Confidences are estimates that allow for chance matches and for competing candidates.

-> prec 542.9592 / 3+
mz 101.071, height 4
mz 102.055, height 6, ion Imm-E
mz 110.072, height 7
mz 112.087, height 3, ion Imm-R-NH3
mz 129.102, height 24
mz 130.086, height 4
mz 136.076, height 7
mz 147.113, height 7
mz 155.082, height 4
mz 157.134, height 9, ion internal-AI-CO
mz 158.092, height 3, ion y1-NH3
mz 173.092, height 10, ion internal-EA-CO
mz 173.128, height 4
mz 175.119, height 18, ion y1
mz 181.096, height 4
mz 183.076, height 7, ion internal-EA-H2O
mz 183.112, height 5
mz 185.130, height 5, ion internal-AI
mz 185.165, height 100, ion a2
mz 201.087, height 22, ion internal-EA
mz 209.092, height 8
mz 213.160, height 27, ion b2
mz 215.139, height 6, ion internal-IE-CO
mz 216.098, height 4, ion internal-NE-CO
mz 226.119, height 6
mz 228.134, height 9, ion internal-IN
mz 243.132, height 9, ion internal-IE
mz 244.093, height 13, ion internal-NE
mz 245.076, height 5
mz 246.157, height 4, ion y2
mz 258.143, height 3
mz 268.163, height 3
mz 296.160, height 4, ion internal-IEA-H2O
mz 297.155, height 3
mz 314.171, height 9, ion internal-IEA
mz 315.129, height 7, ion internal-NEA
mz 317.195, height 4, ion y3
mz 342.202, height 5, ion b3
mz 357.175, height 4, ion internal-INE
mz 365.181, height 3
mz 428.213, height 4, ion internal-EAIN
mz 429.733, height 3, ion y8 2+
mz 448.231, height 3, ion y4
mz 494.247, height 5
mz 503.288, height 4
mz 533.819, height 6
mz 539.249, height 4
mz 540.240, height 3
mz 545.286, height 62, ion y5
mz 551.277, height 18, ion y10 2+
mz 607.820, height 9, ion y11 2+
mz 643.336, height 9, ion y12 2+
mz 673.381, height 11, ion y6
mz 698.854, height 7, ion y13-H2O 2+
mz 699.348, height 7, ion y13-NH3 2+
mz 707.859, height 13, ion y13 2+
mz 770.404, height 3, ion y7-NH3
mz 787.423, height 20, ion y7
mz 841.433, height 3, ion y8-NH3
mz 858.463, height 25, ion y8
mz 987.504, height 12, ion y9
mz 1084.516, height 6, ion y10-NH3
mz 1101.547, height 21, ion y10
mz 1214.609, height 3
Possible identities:
1. VIEAINEANKPMAAR [99%]
Formula: C69H119N21O22S; Calculated mass: 1625.8559 Da; Mass error: -0.1 ppm; Cleavages seen: 13 of 14; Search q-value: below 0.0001; From protein: GH10002p (Dmel\CG6013, Q9VE08); Position in protein: 106-120; Taxon: Drosophila melanogaster; Precursor neutral mass: 1625.856 Da

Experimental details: The sample analysed here came from Drosophila melanogaster. Proteins were subjected to digestion with trypsin. Fragmentation by HCD; spectra measured on Q Exactive.